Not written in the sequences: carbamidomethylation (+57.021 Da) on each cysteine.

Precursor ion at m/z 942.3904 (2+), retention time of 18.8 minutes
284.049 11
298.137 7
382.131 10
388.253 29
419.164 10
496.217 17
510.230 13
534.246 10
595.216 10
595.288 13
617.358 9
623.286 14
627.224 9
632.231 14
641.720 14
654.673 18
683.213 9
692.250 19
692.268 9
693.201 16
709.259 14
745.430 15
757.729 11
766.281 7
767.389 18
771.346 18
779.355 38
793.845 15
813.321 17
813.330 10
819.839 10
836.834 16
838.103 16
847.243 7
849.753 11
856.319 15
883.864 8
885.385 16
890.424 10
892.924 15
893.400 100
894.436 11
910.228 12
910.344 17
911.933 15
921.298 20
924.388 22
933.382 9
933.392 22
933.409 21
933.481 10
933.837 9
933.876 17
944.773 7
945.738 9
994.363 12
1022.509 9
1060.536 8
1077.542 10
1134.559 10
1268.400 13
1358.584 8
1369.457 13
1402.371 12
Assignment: DEHLQQY[+79.9663]QEVCAQR, strong
Formula: C74H115N24O30PS | Monoisotopic mass: 1882.7669 Da | Intensity explained: 21% | Bond coverage: 4 of 13
Fragment ions: precursor-98^2 = 893.40, precursor-17^2 = 933.88, b5 = 623.29, a5 = 595.29, b7 = 994.36, y7 = 890.42, b3 = 382.13, y4 = 534.25, precursor-18^2 = 933.38

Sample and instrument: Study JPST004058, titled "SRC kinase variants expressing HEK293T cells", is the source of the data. The material is from Homo sapiens. Recorded for this sample: strain: HEK293T; material: cell lysate; extract: TiO2 phosphopeptide enrichment. The proteins underwent trypsin digestion.